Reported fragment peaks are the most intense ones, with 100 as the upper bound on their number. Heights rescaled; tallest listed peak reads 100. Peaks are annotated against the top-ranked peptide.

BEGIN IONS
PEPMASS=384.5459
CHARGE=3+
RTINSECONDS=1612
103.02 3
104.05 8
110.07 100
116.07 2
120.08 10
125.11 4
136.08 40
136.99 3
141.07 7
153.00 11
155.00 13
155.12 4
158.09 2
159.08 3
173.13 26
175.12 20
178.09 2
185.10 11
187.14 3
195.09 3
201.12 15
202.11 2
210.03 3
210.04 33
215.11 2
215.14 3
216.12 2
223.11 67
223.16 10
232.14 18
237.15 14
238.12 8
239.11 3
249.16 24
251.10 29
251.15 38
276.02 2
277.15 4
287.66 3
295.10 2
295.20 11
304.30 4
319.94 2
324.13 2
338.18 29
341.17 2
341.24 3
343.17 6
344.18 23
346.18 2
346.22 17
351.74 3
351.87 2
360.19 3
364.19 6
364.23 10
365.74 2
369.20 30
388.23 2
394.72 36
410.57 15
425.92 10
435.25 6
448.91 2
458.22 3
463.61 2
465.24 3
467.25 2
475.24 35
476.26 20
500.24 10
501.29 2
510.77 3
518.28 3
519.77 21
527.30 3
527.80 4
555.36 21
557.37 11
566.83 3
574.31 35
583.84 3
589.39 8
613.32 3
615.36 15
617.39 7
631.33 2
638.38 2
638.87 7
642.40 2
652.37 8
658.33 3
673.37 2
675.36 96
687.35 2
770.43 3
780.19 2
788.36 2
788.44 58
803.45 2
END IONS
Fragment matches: 175.12 (y1+ +R), 338.18 (y2+ +Y), 475.24 (y3+ +H), 238.12 (y3++), 574.31 (y4+ +V), 287.66 (y4++), 675.36 (y5+ +T), 788.44 (y6+ +L), 394.72 (y6++), 476.26 (y7++ +Y), 519.77 (y8++ +S), 201.12 (b2+ +LS), 364.19 (b3+ +Y), 158.09 (y1-NH3+), 458.22 (y3-NH3+), 658.33 (y5-NH3+), 770.43 (y6-H2O+), 467.25 (y7-H2O++), 510.77 (y8-H2O++), 346.18 (b3-H2O+), 173.13 (a2+), 187.14 (int LT-CO), 215.14 (int LT), 223.11 (int SY-CO), 249.16 (int YL-CO), 251.10 (int SY), 277.15 (int YL), 465.24 (int SYLT), 110.07 (H immonium), 136.08 (Y immonium)
First choice: LSYLTVHYR
Probability correct: 99%
Could also be: none close
Calculated mass: 1150.6135 Da
Protein: Zinc finger protein 12 (ZNF12, P17014)
Measured neutral mass: 1150.616 Da

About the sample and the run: Taxon: Homo sapiens. Proteins were proteolysed with trypsin. Fragmentation method: HCD.